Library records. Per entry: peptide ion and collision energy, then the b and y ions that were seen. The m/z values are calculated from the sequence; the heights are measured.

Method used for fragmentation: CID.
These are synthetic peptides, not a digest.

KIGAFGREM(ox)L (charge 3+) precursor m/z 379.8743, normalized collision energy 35
132.102 = 44 y1; 242.186 = 11 b2; 259.160 = 18 b5++; 279.137 = 15 y2; 282.644 = 3 y4++; 287.671 = 11 b6++; 299.208 = 4 b3; 311.155 = 27 y5++; 365.722 = 59 b7++; 370.245 = 90 b4;
384.689 = 12 y6++; 408.180 = 9 y3; 420.208 = 2 y7++; 430.243 = 58 b8++; 448.718 = 10 y8++; 503.761 = 1000 b9++; 517.313 = 29 b5; 564.281 = 9 y4; 574.335 = 1 b6; 621.302 = 67 y5;
730.436 = 1 b7; 768.371 = 1 y6; 839.408 = 1 y7; 859.478 = 1 b8

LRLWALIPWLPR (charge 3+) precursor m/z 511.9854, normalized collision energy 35
175.119 = 6 y1; 192.142 = 1 b3++; 193.132 = 1 y3++; 270.192 = 4 b2; 272.172 = 15 y2; 285.182 = 5 b4++; 286.171 = 8 y4++; 334.698 = 879 y5++; 377.242 = 72 b6++; 383.277 = 46 b3;
385.256 = 33 y3; 391.240 = 42 y6++; 433.784 = 1000 b7++; 447.782 = 13 y7++; 482.311 = 51 b8++; 483.300 = 48 y8++; 569.356 = 10 b4; 571.335 = 38 y4; 575.350 = 11 b9++; 576.340 = 6 y9++;
631.892 = 24 b10++; 632.882 = 9 y10++; 640.393 = 24 b5; 668.388 = 587 y5; 680.419 = 10 b11++; 710.932 = 43 y11++; 753.477 = 113 b6; 781.472 = 11 y6; 866.561 = 340 b7; 894.556 = 5 y7;
965.593 = 1 y8

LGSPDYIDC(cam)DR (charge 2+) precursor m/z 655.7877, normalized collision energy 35
258.145 = 38 b3; 290.146 = 11 y2; 339.647 = 1 y5++; 355.198 = 4 b4; 421.179 = 19 y6++; 450.177 = 96 y3; 470.225 = 31 b5; 478.693 = 4 y7++; 527.219 = 1000 y8++; 565.203 = 268 y4;
570.735 = 511 y9++; 599.246 = 37 y10++; 633.288 = 59 b6; 678.288 = 198 y5; 746.372 = 58 b7; 841.351 = 242 y6; 861.399 = 41 b8; 956.378 = 53 y7; 1021.430 = 4 b9; 1053.431 = 201 y8;
1136.456 = 22 b10; 1140.463 = 20 y9; 1197.484 = 24 y10

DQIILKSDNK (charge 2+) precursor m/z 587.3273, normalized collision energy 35
244.093 = 816 b2; 261.156 = 539 y2; 296.158 = 12 y5++; 352.701 = 7 y6++; 356.224 = 16 b6++; 357.177 = 575 b3; 376.183 = 39 y3; 409.243 = 25 y7++; 457.253 = 17 b8++; 463.215 = 411 y4;
465.785 = 276 y8++; 470.261 = 297 b4; 514.275 = 11 b9++; 529.814 = 634 y9++; 591.310 = 45 y5; 704.394 = 781 y6; 711.440 = 18 b6; 798.472 = 93 b7; 817.478 = 990 y7; 913.499 = 1000 b8;
930.562 = 433 y8; 1027.542 = 77 b9; 1058.620 = 1 y9

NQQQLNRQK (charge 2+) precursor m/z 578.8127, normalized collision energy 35
243.109 = 459 b2; 273.161 = 49 y4++; 275.171 = 102 y2; 329.703 = 45 y5++; 371.167 = 312 b3; 393.733 = 74 y6++; 431.272 = 426 y3; 441.731 = 136 b7++; 457.762 = 483 y7++; 499.226 = 221 b4;
505.760 = 228 b8++; 521.791 = 637 y8++; 545.315 = 976 y4; 612.310 = 240 b5; 658.399 = 771 y5; 726.353 = 92 b6; 786.458 = 822 y6; 882.454 = 535 b7; 914.517 = 1000 y7; 1010.513 = 559 b8;
1042.575 = 16 y8

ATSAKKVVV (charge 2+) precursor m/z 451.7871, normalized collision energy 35
173.092 = 183 b2; 217.155 = 217 y2; 222.663 = 1 y4++; 230.132 = 2 b5++; 260.124 = 12 b3; 286.710 = 18 y5++; 294.179 = 3 b6++; 316.223 = 29 y3; 322.229 = 27 y6++; 331.161 = 22 b4;
343.713 = 36 b7++; 365.745 = 1000 y7++; 393.248 = 379 b8++; 416.269 = 412 y8++; 444.318 = 110 y4; 459.256 = 14 b5; 572.413 = 147 y5; 587.351 = 84 b6; 643.450 = 168 y6; 686.420 = 348 b7;
730.482 = 422 y7; 785.488 = 97 b8; 831.530 = 7 y8

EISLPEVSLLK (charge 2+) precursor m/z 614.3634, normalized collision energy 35
243.134 = 27 b2; 260.197 = 5 y2; 280.194 = 1 y5++; 330.166 = 13 b3; 373.281 = 6 y3; 393.242 = 60 y7++; 443.250 = 30 b4; 449.784 = 11 y8++; 460.313 = 44 y4; 493.300 = 23 y9++;
540.303 = 1 b5; 549.842 = 2 y10++; 559.381 = 15 y5; 669.345 = 1 b6; 688.424 = 11 y6; 768.414 = 4 b7; 785.477 = 1000 y7; 855.446 = 2 b8; 898.561 = 22 y8; 968.530 = 1 b9;
985.593 = 169 y9; 1081.614 = 4 b10

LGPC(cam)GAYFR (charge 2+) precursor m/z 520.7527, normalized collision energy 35
171.113 = 4 b2; 175.119 = 6 y1; 268.166 = 2 b3; 307.158 = 1 y5++; 322.187 = 15 y2; 387.174 = 8 y6++; 428.196 = 19 b4; 435.700 = 1000 y7++; 464.211 = 200 y8++; 485.218 = 40 b5;
485.251 = 40 y3; 556.255 = 31 b6; 556.288 = 31 y4; 613.309 = 104 y5; 719.318 = 8 b7; 773.340 = 33 y6; 866.387 = 7 b8; 870.393 = 34 y7; 927.414 = 20 y8

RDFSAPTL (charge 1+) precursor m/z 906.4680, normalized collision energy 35
272.135 = 139 b2; 330.202 = 129 y3; 401.239 = 40 y4; 419.204 = 48 b3; 488.271 = 71 y5; 506.236 = 222 b4; 577.273 = 448 b5; 635.340 = 8 y6; 674.326 = 38 b6; 750.367 = 9 y7;
775.373 = 1000 b7

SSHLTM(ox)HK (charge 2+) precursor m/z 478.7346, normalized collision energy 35
147.113 = 94 y1; 175.071 = 137 b2; 213.111 = 35 b4++; 284.172 = 54 y2; 312.130 = 150 b3; 323.173 = 15 y5++; 337.152 = 129 b6++; 391.703 = 1000 y6++; 405.682 = 139 b7++; 425.214 = 199 b4;
431.207 = 46 y3; 435.219 = 182 y7++; 526.262 = 46 b5; 532.255 = 234 y4; 645.339 = 229 y5; 673.297 = 38 b6; 782.398 = 131 y6; 810.356 = 236 b7

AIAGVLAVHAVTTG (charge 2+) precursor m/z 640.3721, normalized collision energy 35
185.128 = 4 b2; 256.166 = 4 b3; 278.135 = 257 y3; 313.187 = 7 b4; 377.203 = 3 y4; 378.206 = 2 y8++; 412.255 = 42 b5; 416.756 = 7 b9++; 434.748 = 3 y9++; 448.240 = 11 y5;
452.274 = 43 b10++; 484.282 = 3 y10++; 501.808 = 92 b11++; 512.793 = 4 y11++; 525.340 = 46 b6; 548.311 = 14 y12++; 552.332 = 161 b12++; 585.299 = 108 y6; 596.377 = 63 b7; 602.856 = 76 b13++;
604.854 = 3 y13++; 684.367 = 58 y7; 695.445 = 41 b8; 755.405 = 63 y8; 832.504 = 23 b9; 868.489 = 93 y9; 903.541 = 41 b10; 967.557 = 6 y10; 1002.609 = 1000 b11; 1024.579 = 18 y11;
1095.616 = 19 y12; 1103.657 = 167 b12

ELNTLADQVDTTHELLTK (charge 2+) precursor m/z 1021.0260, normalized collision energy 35
357.177 = 22 b3; 361.245 = 92 y3; 458.225 = 68 b4; 474.329 = 141 y4; 529.280 = 34 y9++; 571.309 = 89 b5; 603.371 = 128 y5; 642.346 = 60 b6; 700.357 = 32 y12++; 719.844 = 11 b13++;
735.875 = 128 y13++; 740.430 = 308 y6; 757.373 = 97 b7; 784.365 = 16 b14++; 792.417 = 147 y14++; 841.478 = 194 y7; 842.941 = 210 y15++; 885.431 = 73 b8; 897.449 = 14 b16++; 899.963 = 346 y16++;
942.525 = 490 y8; 956.505 = 91 y17++; 984.500 = 136 b9; 1057.552 = 860 y9; 1099.527 = 95 b10; 1156.621 = 509 y10; 1200.574 = 22 b11; 1284.679 = 504 y11; 1301.622 = 27 b12; 1399.706 = 736 y12;
1438.681 = 93 b13; 1470.743 = 1000 y13; 1567.724 = 125 b14; 1583.828 = 145 y14; 1680.807 = 147 b15; 1684.875 = 35 y15; 1793.892 = 149 b16; 1798.918 = 8 y16; 1894.939 = 23 b17

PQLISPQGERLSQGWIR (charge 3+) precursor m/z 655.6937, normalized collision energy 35
226.119 = 102 b2; 266.156 = 1 y4++; 288.203 = 3 y2; 330.185 = 1 y5++; 339.203 = 87 b3; 373.701 = 1 y6++; 430.243 = 5 y7++; 452.287 = 31 b4; 474.282 = 7 y3; 508.293 = 14 y8++;
531.304 = 5 y4; 539.319 = 14 b5; 553.801 = 6 b10++; 601.325 = 6 y10++; 610.343 = 4 b11++; 636.372 = 11 b6; 659.362 = 1 y5; 665.355 = 6 y11++; 713.881 = 147 y12++; 746.394 = 11 y6;
746.399 = 11 b14++; 757.397 = 345 y13++; 764.430 = 3 b7; 813.939 = 494 y14++; 839.439 = 5 b15++; 859.478 = 13 y7; 870.481 = 1000 y15++; 895.981 = 4 b16++; 934.510 = 121 y16++; 950.494 = 1 b9;
1015.580 = 5 y8; 1106.595 = 1 b10; 1144.622 = 1 y9; 1426.755 = 1 y12; 1491.791 = 1 b14